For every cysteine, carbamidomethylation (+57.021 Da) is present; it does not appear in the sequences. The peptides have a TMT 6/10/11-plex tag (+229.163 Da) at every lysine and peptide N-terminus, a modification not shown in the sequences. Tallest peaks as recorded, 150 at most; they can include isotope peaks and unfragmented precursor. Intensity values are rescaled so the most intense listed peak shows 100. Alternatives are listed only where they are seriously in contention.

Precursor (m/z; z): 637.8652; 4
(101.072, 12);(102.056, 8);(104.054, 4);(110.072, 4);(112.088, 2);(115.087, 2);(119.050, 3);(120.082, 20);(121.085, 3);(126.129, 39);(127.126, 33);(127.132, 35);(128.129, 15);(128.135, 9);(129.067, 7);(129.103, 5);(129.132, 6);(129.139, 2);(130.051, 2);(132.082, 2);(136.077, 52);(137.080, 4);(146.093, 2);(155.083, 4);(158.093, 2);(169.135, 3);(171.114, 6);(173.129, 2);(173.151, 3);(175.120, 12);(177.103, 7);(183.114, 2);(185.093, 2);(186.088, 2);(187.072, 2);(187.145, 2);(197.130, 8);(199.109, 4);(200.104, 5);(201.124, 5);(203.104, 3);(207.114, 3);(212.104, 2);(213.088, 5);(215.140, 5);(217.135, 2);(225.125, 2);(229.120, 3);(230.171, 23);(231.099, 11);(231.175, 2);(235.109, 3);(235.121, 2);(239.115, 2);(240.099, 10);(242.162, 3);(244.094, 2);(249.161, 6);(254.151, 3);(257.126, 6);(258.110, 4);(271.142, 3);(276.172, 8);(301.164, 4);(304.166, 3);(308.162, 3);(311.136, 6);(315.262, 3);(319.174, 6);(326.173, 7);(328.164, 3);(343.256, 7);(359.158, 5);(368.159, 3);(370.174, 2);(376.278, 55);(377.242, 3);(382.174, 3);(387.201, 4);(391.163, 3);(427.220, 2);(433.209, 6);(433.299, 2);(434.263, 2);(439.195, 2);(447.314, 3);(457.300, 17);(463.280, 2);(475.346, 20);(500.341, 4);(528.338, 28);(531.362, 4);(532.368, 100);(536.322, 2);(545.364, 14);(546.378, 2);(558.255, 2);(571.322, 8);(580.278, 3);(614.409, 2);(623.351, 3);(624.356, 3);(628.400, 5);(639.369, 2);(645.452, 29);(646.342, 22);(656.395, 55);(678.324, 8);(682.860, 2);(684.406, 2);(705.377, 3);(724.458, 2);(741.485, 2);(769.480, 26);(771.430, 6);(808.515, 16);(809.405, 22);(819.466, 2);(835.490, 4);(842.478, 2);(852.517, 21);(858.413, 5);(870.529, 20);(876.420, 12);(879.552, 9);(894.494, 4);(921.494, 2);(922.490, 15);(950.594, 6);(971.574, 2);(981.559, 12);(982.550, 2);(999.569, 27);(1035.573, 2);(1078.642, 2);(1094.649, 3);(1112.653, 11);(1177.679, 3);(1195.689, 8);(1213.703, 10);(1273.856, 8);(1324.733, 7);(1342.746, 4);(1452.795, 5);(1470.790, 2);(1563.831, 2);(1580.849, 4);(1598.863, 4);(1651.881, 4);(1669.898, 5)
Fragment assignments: 376.278 is y_1 +K; 475.346 is y_2 +V; 532.368 is y_3 +G; 645.452 is y_4 +I; 808.515 is y_5 +Y; 879.552 is y_6 +A; 950.594 is y_7 +A; 1078.642 is y_8 +Q; 343.256 is b_1 +L; 457.300 is b_2 +N; 528.338 is b_3 +A; 656.395 is b_4 +Q; 769.480 is b_5 +L; 870.529 is b_6 +T; 999.569 is b_7 +E; 1112.653 is b_8 +L; 1213.703 is b_9 +T; 1342.746 is b_10 +E; 1598.863 is b_12 +QQ; 1669.898 is b_13 +A; 852.517 is b_6-H2O; 981.559 is b_7-H2O; 982.550 is b_7-NH3; 1094.649 is b_8-H2O; 1195.689 is b_9-H2O; 1324.733 is b_10-H2O; 1452.795 is b_11-H2O; 1580.849 is b_12-H2O; 1651.881 is b_13-H2O; 315.262 is a_1; 500.341 is a_3; 628.400 is a_4; 741.485 is a_5; 971.574 is a_7; 158.093 is NA-CO internal; 171.114 is IG internal; 186.088 is NA internal; 187.145 is LT-CO internal; 197.130 is LT-H2O internal; 200.104 is AQ internal; 203.104 is TE-CO internal; 207.114 is AY-CO internal; 213.088 is TE-H2O internal; 215.140 is LT internal; 231.099 is TE internal; 235.109 is AY internal; 240.099 is EQ-H2O internal; 257.126 is QQ internal; 258.110 is EQ internal; 271.142 is QAA internal; 328.164 is QQA internal; 359.158 is TEQ internal; 101.072 is imm(Q); 102.056 is imm(E); 136.077 is imm(Y); 230.171 is whole tag; 126.129 is tag reporter; 127.126 is tag reporter; 127.132 is tag reporter; 128.129 is tag reporter; 128.135 is tag reporter; 129.132 is tag reporter; 129.139 is tag reporter; 137.080 is imm(Y) iso1; 231.175 is whole tag iso1
Top candidate: LNAQLTELTEQQAAYIGVK
P(correct): 99%
Next best: none found
Theoretical neutral mass: 2547.4314 Da | Precursor mass error: +0.1 ppm | Explained intensity: 70% | Bonds covered: 18 of 18 | Protein match: Adenosylhomocysteinase (ahcY, Q0KF25) | Residues: 442-460 | Organism: Cupriavidus necator | Neutral mass: 2547.432 Da | Order taken from the database: none

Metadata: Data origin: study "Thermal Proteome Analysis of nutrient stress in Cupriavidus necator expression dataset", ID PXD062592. Biological source: Cupriavidus necator H16. Sample conditions: strain: H16; material: cells. enzyme=trypsin. MS/MS acquired on Q Exactive. Fragment peaks have been charge-reduced to 1+ wherever their charge could be determined.